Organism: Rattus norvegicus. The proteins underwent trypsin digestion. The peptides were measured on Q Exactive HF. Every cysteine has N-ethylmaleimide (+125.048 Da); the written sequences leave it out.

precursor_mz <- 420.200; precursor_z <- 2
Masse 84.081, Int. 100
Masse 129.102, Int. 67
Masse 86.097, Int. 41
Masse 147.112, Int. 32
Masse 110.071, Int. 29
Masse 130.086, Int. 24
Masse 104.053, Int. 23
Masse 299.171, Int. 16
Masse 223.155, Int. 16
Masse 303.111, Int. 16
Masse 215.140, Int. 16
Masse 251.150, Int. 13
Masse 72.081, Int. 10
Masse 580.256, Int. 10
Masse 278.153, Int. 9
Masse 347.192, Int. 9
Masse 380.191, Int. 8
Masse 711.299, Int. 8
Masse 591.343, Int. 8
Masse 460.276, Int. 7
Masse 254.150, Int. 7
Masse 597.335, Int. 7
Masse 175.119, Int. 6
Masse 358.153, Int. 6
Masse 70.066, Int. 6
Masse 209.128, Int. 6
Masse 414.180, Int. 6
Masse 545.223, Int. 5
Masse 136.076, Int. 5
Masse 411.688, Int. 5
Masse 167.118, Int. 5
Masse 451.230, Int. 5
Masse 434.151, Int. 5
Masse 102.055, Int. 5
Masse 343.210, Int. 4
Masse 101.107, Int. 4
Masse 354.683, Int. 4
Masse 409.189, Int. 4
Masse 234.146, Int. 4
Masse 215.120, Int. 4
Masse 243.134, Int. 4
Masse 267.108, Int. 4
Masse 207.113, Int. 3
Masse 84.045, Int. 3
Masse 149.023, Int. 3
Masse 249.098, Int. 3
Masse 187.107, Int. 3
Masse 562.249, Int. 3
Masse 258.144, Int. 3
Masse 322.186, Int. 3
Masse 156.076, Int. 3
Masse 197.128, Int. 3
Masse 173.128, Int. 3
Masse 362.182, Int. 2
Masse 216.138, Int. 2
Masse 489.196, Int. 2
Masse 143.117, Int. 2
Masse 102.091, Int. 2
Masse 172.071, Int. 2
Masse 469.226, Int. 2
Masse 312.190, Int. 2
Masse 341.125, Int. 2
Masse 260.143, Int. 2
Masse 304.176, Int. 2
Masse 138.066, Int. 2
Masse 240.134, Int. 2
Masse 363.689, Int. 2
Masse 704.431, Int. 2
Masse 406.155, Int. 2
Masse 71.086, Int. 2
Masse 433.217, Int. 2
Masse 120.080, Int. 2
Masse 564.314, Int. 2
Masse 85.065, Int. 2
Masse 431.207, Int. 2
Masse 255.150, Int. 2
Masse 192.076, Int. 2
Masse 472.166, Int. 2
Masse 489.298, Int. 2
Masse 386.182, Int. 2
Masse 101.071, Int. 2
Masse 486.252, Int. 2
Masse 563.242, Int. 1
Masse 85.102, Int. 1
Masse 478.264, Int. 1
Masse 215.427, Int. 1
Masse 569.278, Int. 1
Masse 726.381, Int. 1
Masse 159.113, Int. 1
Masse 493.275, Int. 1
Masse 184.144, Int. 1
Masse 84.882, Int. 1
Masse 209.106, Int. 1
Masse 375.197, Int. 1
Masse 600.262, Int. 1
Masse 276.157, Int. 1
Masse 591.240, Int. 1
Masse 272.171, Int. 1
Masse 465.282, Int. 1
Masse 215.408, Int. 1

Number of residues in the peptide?
Number of residues: 7.

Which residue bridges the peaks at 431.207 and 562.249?
Difference 131.042, in line with methionine (M) (residue mass 131.040).

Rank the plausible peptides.
KMGNMMK
Confidence: confident

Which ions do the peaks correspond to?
{"84.08": "imm. K-NH3", "101.11": "a1", "104.05": "imm. M", "129.10": "y1-H2O", "130.09": "y1-NH3", "147.11": "y1", "260.14": "b2", "278.15": "y2", "303.11": "MGN internal", "409.19": "y3", "411.69": "precursor-NH3²⁺", "414.18": "b4-NH3", "431.21": "b4", "434.15": "MGNM internal", "545.22": "b5-NH3", "562.25": "b5", "580.26": "y5", "711.30": "y6"}

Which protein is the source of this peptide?
NADH-ubiquinone oxidoreductase chain 5 (Mt-nd5, P11661), residues 357 to 363 (other genes whose proteins hold it: 1).

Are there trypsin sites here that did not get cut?
missed=1; after K1.